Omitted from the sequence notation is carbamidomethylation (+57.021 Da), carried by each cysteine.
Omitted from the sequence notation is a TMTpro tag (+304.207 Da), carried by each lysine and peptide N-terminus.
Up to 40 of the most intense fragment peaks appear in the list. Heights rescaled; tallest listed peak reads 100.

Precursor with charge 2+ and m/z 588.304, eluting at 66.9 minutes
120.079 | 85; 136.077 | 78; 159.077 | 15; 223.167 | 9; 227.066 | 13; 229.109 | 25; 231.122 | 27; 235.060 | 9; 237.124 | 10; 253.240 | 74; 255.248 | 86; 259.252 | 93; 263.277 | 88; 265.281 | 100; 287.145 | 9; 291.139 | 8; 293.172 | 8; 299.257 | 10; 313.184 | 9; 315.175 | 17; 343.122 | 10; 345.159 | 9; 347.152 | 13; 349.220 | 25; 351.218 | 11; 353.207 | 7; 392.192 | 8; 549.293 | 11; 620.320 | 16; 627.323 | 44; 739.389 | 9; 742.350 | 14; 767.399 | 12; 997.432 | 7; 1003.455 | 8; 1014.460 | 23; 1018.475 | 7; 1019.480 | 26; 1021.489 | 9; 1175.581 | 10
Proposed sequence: EDAFYAR (0.85)
PTMs: only the fixed ones | Formula: C47[13C]7H79N11[15N]2O16 | Share of listed intensity explained: 23% | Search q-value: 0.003 | Neutral mass: 1174.593 Da | Residues the ladder does not order: F4-R7
Fragment annotation: 120.079: imm(F); 136.077: imm(Y); 627.323: y5; 620.320: b3; 742.350: y6; 392.192: y3-NH3

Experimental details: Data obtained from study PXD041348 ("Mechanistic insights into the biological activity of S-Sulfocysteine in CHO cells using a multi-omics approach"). organism=Cricetulus griseus. Recorded for this sample: run type: fraction series; strain: CHO-K1 GS; material: cells; extract: tryptic peptides, high pH reversed-phase fraction; fraction: fraction 1. For digestion, trypsin was used. MS/MS acquired on timsTOF Pro.